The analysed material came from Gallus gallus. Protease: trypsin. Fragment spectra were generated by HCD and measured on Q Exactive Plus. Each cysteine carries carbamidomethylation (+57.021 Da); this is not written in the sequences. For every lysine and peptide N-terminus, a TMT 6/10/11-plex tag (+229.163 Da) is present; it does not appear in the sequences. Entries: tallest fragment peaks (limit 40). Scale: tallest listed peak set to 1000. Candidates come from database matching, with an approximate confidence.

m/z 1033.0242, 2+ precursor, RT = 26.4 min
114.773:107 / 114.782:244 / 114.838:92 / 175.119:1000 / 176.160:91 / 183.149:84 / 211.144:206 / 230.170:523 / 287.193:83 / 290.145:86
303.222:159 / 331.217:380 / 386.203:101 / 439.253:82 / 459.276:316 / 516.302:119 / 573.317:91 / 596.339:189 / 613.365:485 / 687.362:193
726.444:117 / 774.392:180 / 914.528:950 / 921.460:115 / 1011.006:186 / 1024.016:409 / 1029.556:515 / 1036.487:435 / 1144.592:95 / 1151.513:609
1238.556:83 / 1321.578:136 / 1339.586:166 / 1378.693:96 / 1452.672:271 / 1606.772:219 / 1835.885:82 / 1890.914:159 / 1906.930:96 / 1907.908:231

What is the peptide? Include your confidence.
TQGGNSFDDSTLPLIDR
Probability correct: 99%

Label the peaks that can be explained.
175.119 = y1 | 290.145 = y2 | 613.365 = y5 | 726.444 = y6 | 914.528 = y8 | 1029.556 = y9 | 1144.592 = y10 | 1378.693 = y12 | 1606.772 = y15 | 331.217 = b1 | 459.276 = b2 | 516.302 = b3 | 573.317 = b4 | 687.362 = b5 | 774.392 = b6 | 921.460 = b7 | 1036.487 = b8 | 1151.513 = b9 | 1238.556 = b10 | 1339.586 = b11 | 1452.672 = b12 | 1890.914 = b16 | 386.203 = y3-17 | 596.339 = y5-17 | 1321.578 = b11-18 | 303.222 = a1 | 1024.016 = p-18^2 | 183.149 = internal-LP-28 | 211.144 = internal-LP | 439.253 = internal-PLID | 230.170 = cleaved tag

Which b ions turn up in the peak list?
b1, b2, b3, b4, b5, b6, b7, b8, b9, b10, b11, b12 and b16.